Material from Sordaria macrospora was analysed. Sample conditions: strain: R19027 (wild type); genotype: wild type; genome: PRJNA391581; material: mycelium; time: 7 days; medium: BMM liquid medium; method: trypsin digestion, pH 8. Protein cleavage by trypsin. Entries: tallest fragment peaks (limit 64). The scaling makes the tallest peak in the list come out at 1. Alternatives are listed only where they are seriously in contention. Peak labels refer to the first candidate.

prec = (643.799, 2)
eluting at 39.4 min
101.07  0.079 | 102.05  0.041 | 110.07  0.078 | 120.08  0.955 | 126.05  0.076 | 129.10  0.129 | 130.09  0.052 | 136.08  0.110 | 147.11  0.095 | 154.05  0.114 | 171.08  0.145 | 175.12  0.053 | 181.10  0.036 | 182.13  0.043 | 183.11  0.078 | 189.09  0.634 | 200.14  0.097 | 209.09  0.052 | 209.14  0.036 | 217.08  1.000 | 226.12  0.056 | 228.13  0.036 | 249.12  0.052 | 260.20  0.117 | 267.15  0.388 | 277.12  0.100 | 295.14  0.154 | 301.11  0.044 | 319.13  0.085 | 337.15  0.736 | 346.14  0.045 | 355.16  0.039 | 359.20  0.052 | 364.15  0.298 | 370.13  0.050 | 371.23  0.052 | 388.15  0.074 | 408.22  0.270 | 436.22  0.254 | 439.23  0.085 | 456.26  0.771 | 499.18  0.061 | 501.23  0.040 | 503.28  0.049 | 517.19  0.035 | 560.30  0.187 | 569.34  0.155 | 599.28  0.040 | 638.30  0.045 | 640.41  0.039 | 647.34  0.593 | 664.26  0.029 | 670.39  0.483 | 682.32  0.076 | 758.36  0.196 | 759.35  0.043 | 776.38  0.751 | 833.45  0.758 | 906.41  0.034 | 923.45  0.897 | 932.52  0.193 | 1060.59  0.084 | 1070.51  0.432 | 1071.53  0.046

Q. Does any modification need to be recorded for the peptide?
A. Nope.

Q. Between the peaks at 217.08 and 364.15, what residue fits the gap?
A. gap=147.07; residue=phenylalanine (F); residue mass=147.07

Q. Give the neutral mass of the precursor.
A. By the relation M = (m/z − 1.00728) × 2, M is 1285.583 Da.

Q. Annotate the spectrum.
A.
147.11	y1 +K
260.20	y2 +L
503.28	y4 +NE
560.30	y5 +G
647.34	y6 +S
776.38	y7 +E
923.45	y8 +F
1070.51	y9 +F
217.08	b2 +SE
364.15	b3 +F
129.10	y1-H2O
130.09	y1-NH3
371.23	y3-H2O
758.36	y7-H2O
759.35	y7-NH3
906.41	y8-NH3
346.14	b3-H2O
189.09	a2
249.12	int(EF-CO)
267.15	int(FF-CO)
277.12	int(EF)
295.14	int(FF)
301.11	int(GNE)
388.15	int(ESGN)
102.05	immonium E
120.08	immonium F

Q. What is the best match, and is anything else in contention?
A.
1) SEFFESGNELK [firm, 99%]

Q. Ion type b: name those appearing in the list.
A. b2 and b3.